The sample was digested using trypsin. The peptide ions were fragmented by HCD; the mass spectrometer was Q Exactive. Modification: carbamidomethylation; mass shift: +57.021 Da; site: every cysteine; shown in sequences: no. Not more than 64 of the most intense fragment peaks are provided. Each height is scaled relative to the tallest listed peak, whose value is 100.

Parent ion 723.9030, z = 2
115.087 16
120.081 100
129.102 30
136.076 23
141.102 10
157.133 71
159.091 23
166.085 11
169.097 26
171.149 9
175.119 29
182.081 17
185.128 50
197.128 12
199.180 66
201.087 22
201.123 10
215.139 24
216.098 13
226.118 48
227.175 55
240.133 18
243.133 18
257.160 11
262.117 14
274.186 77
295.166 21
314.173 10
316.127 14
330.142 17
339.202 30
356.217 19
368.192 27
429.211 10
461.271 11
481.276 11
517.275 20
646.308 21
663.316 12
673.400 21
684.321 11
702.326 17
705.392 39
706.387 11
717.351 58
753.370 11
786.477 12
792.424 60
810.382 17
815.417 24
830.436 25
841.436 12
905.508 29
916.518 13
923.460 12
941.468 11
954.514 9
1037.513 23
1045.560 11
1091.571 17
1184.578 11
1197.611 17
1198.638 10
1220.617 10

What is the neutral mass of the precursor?
It is 1445.791 Da, since (m/z − 1.00728) × 2 gives that value.

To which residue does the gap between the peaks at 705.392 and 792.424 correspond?
The gap is 87.032, which matches serine (S), residue mass 87.032.

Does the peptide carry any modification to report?
No modifications to list.

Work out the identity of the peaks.
461.271,y4
705.392,y6 +PF
792.424,y7 +S
905.508,y8 +I
227.175,b2 +LL
356.217,b3 +E
129.102,y1-18
199.180,a2
429.211,internal LEW
120.081,Imm-F
159.091,Imm-W

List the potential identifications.
1) LLEWISPFNTVK (0.99)

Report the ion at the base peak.
m/z 120.081 is labelled Imm-F, which refers to the immonium ion of phenylalanine.

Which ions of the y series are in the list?
y4, y6, y7 and y8.